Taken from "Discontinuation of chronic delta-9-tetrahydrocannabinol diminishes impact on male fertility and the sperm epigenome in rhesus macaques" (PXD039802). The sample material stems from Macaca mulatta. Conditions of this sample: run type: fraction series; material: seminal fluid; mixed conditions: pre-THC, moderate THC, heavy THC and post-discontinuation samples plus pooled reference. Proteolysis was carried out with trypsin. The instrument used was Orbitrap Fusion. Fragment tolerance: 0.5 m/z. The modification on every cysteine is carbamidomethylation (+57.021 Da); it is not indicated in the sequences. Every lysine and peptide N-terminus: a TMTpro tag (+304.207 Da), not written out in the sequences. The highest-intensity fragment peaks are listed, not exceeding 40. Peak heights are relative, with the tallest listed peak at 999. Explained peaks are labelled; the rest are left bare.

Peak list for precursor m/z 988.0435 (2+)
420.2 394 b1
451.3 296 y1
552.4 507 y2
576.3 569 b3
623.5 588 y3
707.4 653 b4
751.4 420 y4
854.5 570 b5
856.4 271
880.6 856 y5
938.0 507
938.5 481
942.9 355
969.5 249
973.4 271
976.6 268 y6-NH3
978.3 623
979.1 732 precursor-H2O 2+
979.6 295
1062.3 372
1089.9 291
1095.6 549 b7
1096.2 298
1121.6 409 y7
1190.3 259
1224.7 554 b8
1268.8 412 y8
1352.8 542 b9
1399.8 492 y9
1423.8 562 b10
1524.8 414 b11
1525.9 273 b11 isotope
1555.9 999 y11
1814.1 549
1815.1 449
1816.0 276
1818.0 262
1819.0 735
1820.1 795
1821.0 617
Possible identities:
- DGVMFQIEQATK, almost certain, 99%
Chemical formula: C75[13C]14H145N17[15N]4O26S
Error: -0.9 ppm
Bond coverage: 9 of 11
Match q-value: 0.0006
Observed mass: 1974.072 Da
Residues the ladder does not order: G2-V3, Q6-I7